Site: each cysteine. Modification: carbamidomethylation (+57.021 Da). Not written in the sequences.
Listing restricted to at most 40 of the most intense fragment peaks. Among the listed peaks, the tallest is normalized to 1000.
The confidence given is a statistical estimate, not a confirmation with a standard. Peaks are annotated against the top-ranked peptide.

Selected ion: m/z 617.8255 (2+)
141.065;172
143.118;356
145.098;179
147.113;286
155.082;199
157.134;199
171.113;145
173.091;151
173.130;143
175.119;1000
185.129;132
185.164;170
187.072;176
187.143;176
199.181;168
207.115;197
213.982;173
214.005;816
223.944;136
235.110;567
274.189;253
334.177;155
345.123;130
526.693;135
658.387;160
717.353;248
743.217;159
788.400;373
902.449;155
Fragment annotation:
175.119  y1+
235.110  b2+
788.400  y8+
717.353  y7+
207.115  a2+
334.177  b3+
Candidate: YAVLATPSAADR
Reliability: 90%
Modified residues: none | Formula: C54H87N15O18 | Calculated mass: 1233.6354 Da | Bonds covered: 5 of 11 | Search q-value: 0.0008 | Order not fixed by the main ion series: Y1-A2, T6-D11

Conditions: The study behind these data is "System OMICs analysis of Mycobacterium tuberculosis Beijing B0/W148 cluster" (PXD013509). Species of origin: Mycobacterium tuberculosis. Sample conditions: material: cells; medium: Middlebrook 7H9 with OADC; extract: whole-cell lysate, in-gel trypsin digest. Enzyme: trypsin. Acquisition instrument: Q Exactive.